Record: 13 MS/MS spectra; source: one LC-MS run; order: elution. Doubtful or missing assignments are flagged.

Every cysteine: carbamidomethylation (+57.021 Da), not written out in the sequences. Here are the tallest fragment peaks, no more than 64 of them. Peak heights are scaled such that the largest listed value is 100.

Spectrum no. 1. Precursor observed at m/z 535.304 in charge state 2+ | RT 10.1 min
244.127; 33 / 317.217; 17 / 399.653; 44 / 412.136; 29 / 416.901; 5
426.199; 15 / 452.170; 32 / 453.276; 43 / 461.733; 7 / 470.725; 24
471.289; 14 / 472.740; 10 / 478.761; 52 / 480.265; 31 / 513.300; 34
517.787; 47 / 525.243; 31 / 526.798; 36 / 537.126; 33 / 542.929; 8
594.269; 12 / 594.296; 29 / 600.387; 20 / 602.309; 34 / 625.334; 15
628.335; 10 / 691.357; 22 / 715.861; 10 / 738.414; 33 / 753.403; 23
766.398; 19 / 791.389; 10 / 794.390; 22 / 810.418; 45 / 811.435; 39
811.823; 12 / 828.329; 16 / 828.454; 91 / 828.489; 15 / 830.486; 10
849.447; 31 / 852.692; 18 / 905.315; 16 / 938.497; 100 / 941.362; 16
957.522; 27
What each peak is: {"317.217": "y3 +LGK", "471.289": "y5 +GP", "828.454": "y8 +DNK", "478.761": "y9++ +Q", "811.435": "y8-NH3", "938.497": "y9-H2O", "849.447": "b8-NH3"}
Rank 1: IQDNKGPLGK (0.90)
Mods: none
Chemical formula: C46H80N14O15
Theoretical neutral mass: 1068.5928 Da

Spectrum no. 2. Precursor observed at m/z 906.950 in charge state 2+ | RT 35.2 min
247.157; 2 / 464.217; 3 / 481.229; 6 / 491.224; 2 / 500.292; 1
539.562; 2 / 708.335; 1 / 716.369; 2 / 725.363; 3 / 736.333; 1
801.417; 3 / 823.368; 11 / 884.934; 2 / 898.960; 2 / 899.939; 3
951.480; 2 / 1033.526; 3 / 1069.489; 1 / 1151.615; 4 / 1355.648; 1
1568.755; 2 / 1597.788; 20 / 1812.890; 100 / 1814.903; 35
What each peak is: {"736.333": "y8", "823.368": "y9 +S", "951.480": "y10 +K", "1597.788": "y16", "1812.890": "precursor"}
Rank 1: NTPSVYVTKSGGGFGDAR (0.60)

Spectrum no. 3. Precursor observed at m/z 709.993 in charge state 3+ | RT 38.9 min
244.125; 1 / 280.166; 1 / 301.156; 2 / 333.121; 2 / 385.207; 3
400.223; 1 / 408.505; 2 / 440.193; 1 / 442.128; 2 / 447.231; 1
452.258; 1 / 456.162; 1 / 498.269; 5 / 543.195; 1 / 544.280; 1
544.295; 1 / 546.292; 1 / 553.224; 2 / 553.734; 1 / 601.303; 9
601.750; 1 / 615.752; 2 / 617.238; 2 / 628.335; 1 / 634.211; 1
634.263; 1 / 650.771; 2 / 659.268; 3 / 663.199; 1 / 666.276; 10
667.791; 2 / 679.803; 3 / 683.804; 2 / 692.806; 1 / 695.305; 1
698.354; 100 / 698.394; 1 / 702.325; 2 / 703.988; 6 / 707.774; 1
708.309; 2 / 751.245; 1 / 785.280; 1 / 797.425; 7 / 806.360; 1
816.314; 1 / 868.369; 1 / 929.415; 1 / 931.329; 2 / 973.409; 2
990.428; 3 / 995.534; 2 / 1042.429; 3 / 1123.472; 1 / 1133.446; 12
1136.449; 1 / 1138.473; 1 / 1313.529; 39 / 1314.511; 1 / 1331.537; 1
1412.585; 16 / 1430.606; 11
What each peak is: {"447.231": "y4", "544.280": "y5 +P", "601.303": "y6 +G", "301.156": "y6++", "698.354": "y7 +P", "797.425": "y8 +V", "995.534": "y10 +PT", "498.269": "y10++", "385.207": "b4", "628.335": "b6 +DK", "973.409": "b9 +DDD", "1133.446": "b10 +C", "615.752": "b11++ +P", "1331.537": "b12 +T", "666.276": "b12++", "1430.606": "b13 +V", "806.360": "y15-NH3++", "1313.529": "b12-H2O", "1314.511": "b12-NH3", "1412.585": "b13-H2O", "868.369": "b17-NH3++", "244.125": "a3", "703.988": "precursor-H2O+++"}
Rank 1: DGVLDKDDDCPTVPGPASNR (0.99)
Mods: only the fixed ones
Chemical formula: C86H138N26O35S
Theoretical neutral mass: 2126.9539 Da
Protein: Thrombospondin type 3 repeat-containing protein (SAMN05444388_109118, A0A1M5S404)

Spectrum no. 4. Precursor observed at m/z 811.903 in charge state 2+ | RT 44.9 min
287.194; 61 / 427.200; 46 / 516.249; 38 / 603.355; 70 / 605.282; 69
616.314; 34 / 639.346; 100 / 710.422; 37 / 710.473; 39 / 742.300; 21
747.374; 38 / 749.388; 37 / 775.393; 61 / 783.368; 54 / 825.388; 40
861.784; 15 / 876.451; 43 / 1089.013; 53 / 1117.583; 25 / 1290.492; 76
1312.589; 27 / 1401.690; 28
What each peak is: {"605.282": "y5", "775.393": "y7 +AV", "876.451": "y8 +T", "1117.583": "y11 +GAL", "747.374": "b7"}
Rank 1: DDFKGALTAVDQQSK (0.90)
Mods: none
Chemical formula: C69H111N19O26
Theoretical neutral mass: 1621.7948 Da
Protein: Lipoprotein (Fjoh_4478, A5FBE8)

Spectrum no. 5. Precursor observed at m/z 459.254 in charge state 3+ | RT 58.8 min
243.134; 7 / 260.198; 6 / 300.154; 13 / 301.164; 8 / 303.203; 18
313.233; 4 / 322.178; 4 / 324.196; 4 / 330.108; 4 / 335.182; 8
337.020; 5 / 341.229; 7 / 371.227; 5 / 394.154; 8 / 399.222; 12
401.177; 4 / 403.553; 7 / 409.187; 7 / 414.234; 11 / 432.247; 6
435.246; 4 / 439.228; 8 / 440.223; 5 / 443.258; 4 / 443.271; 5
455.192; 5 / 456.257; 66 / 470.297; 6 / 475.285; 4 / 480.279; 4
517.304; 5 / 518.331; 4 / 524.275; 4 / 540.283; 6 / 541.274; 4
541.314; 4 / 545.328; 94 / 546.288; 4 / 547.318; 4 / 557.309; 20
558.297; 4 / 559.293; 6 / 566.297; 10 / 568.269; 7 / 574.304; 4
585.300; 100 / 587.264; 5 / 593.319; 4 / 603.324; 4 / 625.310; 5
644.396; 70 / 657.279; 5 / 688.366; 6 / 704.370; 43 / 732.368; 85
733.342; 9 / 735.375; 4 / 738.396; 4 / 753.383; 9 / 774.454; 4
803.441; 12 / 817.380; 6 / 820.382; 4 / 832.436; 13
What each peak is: {"303.203": "y3 +GVK", "432.247": "y4 +E", "545.328": "y5 +I", "644.396": "y6 +V", "341.229": "b3 +RAL", "456.257": "b4 +D", "585.300": "b5 +E", "732.368": "b6 +F", "414.234": "y4-H2O", "566.297": "y10-NH3++", "439.228": "b4-NH3", "568.269": "b5-NH3", "313.233": "a3", "704.370": "a6", "243.134": "internal IE", "300.154": "internal ALD", "399.222": "internal VIEG"}
Rank 1: RALDEFVIEGVK (0.90)
Mods: none
Chemical formula: C62H102N16O19
Theoretical neutral mass: 1374.7507 Da

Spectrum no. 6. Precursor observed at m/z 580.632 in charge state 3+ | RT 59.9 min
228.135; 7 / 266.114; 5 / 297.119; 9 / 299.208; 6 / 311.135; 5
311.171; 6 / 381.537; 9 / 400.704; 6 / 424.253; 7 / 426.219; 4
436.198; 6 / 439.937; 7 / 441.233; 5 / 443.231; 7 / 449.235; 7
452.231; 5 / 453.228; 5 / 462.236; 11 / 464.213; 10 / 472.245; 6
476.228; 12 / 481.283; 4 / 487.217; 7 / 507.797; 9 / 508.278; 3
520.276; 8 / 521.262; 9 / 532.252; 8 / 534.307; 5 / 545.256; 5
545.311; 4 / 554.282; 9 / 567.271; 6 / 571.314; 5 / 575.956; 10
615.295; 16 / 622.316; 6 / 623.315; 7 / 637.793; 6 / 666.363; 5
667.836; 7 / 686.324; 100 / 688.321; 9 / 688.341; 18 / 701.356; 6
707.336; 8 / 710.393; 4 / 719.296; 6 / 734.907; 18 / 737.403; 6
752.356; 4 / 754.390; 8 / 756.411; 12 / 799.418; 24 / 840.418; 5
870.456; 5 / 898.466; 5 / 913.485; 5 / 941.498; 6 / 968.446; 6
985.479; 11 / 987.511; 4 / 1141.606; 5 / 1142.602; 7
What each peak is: {"452.231": "y3 +YNR", "615.295": "y4 +Y", "686.324": "y5 +A", "799.418": "y6 +I", "985.479": "y7 +W", "941.498": "b8", "666.363": "b6-H2O", "737.403": "b7-H2O", "462.236": "b8-H2O++", "870.456": "precursor++"}
Rank 1: QKIGEQAWIAYYNR (0.90)
Mods: none
Chemical formula: C80H118N22O22
Theoretical neutral mass: 1738.8791 Da
Protein: Starch-binding associating with outer membrane (SAMN05444388_103394, A0A1M5LA70)

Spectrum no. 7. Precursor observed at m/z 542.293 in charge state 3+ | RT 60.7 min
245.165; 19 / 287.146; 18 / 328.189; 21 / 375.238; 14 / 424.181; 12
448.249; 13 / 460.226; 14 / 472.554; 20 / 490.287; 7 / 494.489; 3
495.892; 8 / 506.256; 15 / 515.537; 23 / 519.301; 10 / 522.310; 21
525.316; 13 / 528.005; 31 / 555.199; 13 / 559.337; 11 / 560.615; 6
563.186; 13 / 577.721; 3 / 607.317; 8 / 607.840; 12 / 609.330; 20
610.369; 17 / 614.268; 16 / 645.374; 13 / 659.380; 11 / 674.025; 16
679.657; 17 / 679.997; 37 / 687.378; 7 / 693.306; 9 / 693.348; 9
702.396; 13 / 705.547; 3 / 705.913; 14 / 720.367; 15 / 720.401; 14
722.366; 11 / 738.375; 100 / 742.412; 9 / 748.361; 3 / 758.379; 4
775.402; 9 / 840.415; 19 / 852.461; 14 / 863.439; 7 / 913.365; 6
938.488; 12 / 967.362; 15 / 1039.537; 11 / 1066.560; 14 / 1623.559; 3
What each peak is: {"375.238": "y3 +TVR", "522.310": "y4 +F", "609.330": "y5 +S", "738.375": "y6 +E", "938.488": "y8 +SL", "1066.560": "y9 +Q", "687.378": "b6", "720.367": "y6-H2O", "659.380": "a6"}
Rank 1: KPVFSQSLESFTVR (0.90)
Mods: none
Chemical formula: C74H117N19O22
Theoretical neutral mass: 1623.8621 Da
Protein: Histidine kinase (SAMN05444388_104356, A0A1M5MYL3)

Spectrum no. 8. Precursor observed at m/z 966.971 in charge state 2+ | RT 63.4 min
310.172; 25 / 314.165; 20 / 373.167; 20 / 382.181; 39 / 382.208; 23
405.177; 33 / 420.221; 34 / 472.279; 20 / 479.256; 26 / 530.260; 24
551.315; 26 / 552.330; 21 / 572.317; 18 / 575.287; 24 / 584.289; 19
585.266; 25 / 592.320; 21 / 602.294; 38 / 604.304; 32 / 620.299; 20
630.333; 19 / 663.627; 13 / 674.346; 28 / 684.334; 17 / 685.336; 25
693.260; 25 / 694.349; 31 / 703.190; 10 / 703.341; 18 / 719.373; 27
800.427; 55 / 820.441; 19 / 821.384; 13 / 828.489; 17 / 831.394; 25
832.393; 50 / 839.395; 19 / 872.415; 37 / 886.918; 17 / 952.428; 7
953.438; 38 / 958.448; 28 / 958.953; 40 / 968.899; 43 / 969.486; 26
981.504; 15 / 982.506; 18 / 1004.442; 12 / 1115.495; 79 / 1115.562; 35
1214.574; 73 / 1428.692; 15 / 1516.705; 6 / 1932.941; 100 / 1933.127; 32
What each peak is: {"310.172": "y2 +YK", "551.315": "y4 +QI", "952.428": "y8", "1115.495": "y9 +Y", "1214.574": "y10 +V", "831.394": "y14++", "620.299": "b6", "719.373": "b7 +V", "981.504": "b9 +VY", "872.415": "y15-NH3++", "602.294": "b6-H2O", "800.427": "b8-H2O", "958.448": "precursor-NH3++", "958.953": "precursor-NH3++ isotope", "982.506": "b9 isotope"}
Rank 1: TAVFSNVVYNGDDQIYK (0.90)
Mods: none
Chemical formula: C87H129N21O29
Theoretical neutral mass: 1931.9265 Da
Protein: Alpha-N-arabinofuranosidase (SAMN05444388_11737, A0A1M5VFM2)

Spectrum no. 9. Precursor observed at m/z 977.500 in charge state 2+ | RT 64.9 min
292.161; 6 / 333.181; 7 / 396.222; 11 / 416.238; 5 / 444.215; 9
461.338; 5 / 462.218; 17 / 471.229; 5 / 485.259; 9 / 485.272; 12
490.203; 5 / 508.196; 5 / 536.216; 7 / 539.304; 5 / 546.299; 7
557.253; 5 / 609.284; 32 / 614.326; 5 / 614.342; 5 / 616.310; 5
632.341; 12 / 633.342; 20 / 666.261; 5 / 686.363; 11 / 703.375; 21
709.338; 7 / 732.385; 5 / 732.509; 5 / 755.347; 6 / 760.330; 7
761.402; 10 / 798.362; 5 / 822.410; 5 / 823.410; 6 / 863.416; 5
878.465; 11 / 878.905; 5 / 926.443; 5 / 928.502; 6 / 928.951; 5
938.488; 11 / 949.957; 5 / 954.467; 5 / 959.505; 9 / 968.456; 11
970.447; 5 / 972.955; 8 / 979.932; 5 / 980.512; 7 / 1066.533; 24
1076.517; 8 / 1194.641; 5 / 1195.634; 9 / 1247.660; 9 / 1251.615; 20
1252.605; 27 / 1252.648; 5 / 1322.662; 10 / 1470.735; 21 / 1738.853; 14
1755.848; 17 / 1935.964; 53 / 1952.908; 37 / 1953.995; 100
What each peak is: {"333.181": "y3 +GEK", "462.218": "y4 +E", "609.284": "y5 +F", "878.465": "y8 +GLV", "1066.533": "y10 +ST", "1251.615": "y12 +GQ", "1322.662": "y13 +A", "1755.848": "y17", "485.272": "b5", "632.341": "b6 +F", "703.375": "b7 +A", "1076.517": "b11", "444.215": "y4-H2O", "1738.853": "y17-NH3", "396.222": "b4-H2O", "614.326": "b6-H2O", "686.363": "b7-NH3", "1953.995": "precursor"}
Rank 1: VVNTAFAGQSTGLVFEGEK (0.99)
Mods: none
Chemical formula: C87H136N22O29
Theoretical neutral mass: 1952.9844 Da
Protein: Cobalt-zinc-cadmium resistance protein CzcA (SAMN05444388_1253, A0A1M6Y2J2)

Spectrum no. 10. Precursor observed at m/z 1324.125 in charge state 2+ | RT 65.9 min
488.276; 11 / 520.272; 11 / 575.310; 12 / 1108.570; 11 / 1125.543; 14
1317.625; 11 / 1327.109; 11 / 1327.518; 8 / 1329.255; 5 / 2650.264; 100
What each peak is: {"488.276": "y4", "575.310": "y5 +S", "1317.625": "y12"}
Rank 1: VMKDDAEEVVVDEDGNVVESAIER (0.60)

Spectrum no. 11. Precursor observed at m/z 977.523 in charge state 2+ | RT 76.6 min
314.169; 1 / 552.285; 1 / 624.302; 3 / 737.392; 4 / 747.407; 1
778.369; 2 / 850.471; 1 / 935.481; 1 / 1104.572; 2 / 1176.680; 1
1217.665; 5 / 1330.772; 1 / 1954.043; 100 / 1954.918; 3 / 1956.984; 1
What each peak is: {"552.285": "y4", "778.369": "y6 +PE", "1104.572": "y9 +GIR", "1217.665": "y10 +I", "1330.772": "y11 +L", "747.407": "y12++ +Y", "314.169": "b3 +DVV", "624.302": "b5 +FY", "737.392": "b6 +L", "850.471": "b7 +I", "1176.680": "b10 +GIR", "1954.043": "precursor"}
Rank 1: DVVFYLIGIRPEYQNK (0.90)
Mods: none
Chemical formula: C92H140N22O25
Theoretical neutral mass: 1953.0360 Da
Protein: GTP cyclohydrolase (SAMN05444388_105167, A0A1M5NY42)

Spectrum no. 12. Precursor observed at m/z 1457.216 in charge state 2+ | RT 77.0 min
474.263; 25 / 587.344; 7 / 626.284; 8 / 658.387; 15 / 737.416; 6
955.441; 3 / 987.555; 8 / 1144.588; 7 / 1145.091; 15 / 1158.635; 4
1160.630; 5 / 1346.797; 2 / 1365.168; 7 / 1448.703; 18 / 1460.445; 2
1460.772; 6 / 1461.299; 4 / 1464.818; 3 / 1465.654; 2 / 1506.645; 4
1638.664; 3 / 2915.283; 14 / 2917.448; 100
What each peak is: {"474.263": "y4", "587.344": "y5 +L", "658.387": "y6 +A", "987.555": "y9 +ESL", "1144.588": "y22++", "626.284": "b6", "1448.703": "precursor-NH3++", "1145.091": "y22++ isotope"}
Rank 1: DAPNIDPETAFNTGNAQGLESLALPTTR (0.60)

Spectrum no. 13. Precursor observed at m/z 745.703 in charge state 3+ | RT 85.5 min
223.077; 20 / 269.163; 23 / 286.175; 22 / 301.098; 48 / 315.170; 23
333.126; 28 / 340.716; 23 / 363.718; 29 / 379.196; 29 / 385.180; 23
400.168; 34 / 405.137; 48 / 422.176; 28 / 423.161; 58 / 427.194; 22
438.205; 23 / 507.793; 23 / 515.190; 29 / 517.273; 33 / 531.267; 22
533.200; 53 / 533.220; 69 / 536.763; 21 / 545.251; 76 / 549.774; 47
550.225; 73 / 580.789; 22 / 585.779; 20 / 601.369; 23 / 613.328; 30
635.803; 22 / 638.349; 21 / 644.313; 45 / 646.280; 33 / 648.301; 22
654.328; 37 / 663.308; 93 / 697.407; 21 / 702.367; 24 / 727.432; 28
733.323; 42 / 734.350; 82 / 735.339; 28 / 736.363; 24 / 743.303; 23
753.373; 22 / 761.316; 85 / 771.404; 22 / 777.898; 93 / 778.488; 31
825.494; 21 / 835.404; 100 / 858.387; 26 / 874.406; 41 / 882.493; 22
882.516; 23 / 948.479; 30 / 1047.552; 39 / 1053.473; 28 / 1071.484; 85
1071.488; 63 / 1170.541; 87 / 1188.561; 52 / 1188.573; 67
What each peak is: {"223.077": "y2 +GM[Oxidation]", "422.176": "y4 +AQ", "550.225": "y5 +Q", "663.308": "y6 +I", "734.350": "y7 +A", "835.404": "y8 +T", "948.479": "y9 +I", "1047.552": "y10 +V", "533.200": "b5", "761.316": "b7 +DI", "874.406": "b8 +I", "1188.561": "b11 +NTV", "333.126": "y3-H2O", "405.137": "y4-NH3", "646.280": "y6-NH3", "771.404": "y8-CH4SO", "301.098": "b3-H2O", "400.168": "b4-H2O", "515.190": "b5-H2O", "743.303": "b7-H2O", "1071.484": "b10-H2O", "1170.541": "b11-H2O", "733.323": "a7", "286.175": "internal ITA"}
Rank 1: GCTVDDIINTVVITAIQAQGM[Oxidation] (0.99)
Mods: oxidation on M21
Chemical formula: C93H159N25O34S2
Theoretical neutral mass: 2234.0923 Da
Protein: Phosphate acetyltransferase (SAMN05444388_10446, A0A1M5M4L0)

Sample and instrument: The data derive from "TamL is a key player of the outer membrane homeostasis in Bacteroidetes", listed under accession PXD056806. Species: Flavobacterium johnsoniae. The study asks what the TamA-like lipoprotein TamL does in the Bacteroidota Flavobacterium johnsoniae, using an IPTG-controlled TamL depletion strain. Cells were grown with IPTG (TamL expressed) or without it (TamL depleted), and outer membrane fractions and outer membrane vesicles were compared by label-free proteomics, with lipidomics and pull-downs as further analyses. The sample: medium: CYE medium. Protease: trypsin. Run on timsTOF Pro.